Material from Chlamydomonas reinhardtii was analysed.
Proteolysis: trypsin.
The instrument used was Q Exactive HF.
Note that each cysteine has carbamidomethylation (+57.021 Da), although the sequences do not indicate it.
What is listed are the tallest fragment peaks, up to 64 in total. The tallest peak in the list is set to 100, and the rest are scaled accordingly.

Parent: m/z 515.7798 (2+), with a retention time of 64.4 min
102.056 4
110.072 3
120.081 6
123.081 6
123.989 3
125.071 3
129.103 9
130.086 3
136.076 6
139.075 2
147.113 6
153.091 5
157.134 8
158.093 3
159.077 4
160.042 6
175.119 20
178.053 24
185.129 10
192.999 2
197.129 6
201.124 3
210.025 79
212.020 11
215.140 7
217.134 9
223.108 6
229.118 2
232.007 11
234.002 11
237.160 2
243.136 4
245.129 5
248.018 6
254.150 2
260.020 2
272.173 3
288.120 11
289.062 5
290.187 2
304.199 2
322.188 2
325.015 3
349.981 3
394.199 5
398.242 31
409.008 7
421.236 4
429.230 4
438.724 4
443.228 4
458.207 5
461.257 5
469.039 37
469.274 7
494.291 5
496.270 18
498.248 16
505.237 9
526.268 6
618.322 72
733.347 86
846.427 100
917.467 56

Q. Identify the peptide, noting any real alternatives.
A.
* LALDLNTDR	firm

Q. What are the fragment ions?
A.
* 175.119 = y1 +R
* 505.237 = y4 +NTD
* 618.322 = y5 +L
* 733.347 = y6 +D
* 846.427 = y7 +L
* 917.467 = y8 +A
* 185.129 = b2 +LA
* 158.093 = y1-NH3
* 157.134 = a2
* 201.124 = int LD-CO
* 229.118 = int LD

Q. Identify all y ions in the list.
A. y1, y4, y5, y6, y7 and y8.

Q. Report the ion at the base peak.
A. The peak at m/z 846.427 is the ion y7, which here means the last 7 residues (LDLNTDR), charge 1+.

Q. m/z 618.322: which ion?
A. That's y5 at m/z 618.322, in other words the last 5 residues (LNTDR), charge 1+.